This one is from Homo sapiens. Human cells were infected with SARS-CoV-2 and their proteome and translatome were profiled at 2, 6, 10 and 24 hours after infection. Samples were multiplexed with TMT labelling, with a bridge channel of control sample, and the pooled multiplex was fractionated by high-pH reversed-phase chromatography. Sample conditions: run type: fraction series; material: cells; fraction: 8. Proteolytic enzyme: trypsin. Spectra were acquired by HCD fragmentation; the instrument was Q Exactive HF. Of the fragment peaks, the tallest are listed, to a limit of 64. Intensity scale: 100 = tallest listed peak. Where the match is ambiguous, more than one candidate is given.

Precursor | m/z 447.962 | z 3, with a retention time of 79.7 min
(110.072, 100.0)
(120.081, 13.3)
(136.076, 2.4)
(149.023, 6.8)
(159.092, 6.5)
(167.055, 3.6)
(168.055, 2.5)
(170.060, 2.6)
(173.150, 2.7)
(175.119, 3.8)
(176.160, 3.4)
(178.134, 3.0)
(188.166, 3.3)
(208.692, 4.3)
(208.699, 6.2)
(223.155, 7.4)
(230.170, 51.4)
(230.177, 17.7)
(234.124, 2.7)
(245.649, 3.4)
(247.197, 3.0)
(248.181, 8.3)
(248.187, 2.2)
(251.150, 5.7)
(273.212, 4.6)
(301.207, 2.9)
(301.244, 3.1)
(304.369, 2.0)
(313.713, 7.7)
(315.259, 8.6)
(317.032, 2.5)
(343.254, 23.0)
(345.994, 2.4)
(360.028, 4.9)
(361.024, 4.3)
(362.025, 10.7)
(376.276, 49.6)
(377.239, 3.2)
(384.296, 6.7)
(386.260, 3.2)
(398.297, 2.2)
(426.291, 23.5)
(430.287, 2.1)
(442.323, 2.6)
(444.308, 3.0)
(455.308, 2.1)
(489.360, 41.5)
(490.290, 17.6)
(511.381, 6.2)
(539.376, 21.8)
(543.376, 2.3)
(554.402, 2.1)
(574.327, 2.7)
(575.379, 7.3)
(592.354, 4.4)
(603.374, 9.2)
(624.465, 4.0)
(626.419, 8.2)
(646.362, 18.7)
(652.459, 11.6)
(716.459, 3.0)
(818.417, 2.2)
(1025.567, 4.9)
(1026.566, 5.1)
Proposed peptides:
1) [TMT6plex]-LM[Oxidation]LLHIK[TMT6plex] 99%
PTMs: a TMT 6/10/11-plex tag on the N-terminus, oxidation on M2 and a TMT 6/10/11-plex tag on K7; Chemical formula: C57[13C]8H114N12[15N]2O13S; Explained intensity: 65%; Organism: Homo sapiens; Residues whose order the peaks leave open: none
Annotated peaks: y1 376.276 | y2 489.360 | y3 626.419 | y3^2+ 313.713 | b1 343.254 | b2 490.290 | b3 603.374 | b4 716.459 | b2-CH4SO 426.291 | b3-CH4SO 539.376 | b4-CH4SO 652.459 | a1 315.259 | a3 575.379 | int. LH-CO 223.155 | int. LH 251.150 | immonium H 110.072 | tag ion 230.170